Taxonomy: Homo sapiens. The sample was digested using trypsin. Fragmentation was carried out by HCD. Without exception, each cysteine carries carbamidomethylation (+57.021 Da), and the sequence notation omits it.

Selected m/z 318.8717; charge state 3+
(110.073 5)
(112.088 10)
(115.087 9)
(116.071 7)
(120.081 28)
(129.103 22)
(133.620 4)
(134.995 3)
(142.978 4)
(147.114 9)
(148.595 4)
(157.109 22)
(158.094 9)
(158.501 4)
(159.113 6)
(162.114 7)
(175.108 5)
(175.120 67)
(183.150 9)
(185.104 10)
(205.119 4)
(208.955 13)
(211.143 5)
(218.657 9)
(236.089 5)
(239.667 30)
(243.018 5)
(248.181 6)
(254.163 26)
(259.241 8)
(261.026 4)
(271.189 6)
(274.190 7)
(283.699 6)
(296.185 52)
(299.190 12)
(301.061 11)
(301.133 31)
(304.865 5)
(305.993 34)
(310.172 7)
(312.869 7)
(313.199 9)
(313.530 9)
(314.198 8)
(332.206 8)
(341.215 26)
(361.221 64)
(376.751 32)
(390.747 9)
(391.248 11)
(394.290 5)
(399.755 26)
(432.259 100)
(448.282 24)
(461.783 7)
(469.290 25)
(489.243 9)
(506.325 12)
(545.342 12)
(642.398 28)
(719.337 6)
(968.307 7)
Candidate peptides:
* RRPIASVR (99%)
Modifications: none | Monoisotopic mass: 953.5883 Da | Precursor error: +5.2 ppm | Share of listed intensity explained: 53% | Bond coverage: 7 of 7
Fragment matches:
175.12	y1
274.19	y2
361.22	y3
432.26	y4
545.34	y5
642.40	y6
399.76	y7^2
157.11	b2^2
341.22	b6^2
390.75	b7^2
158.09	y1-NH3
296.19	b2-NH3
148.60	b2-NH3^2
506.33	b4-NH3
332.21	b6-H2O^2
312.87	p-H2O^3
313.20	p-NH3^3
183.15	int. PI-CO
211.14	int. PI
254.16	int. RP
112.09	immonium R-NH3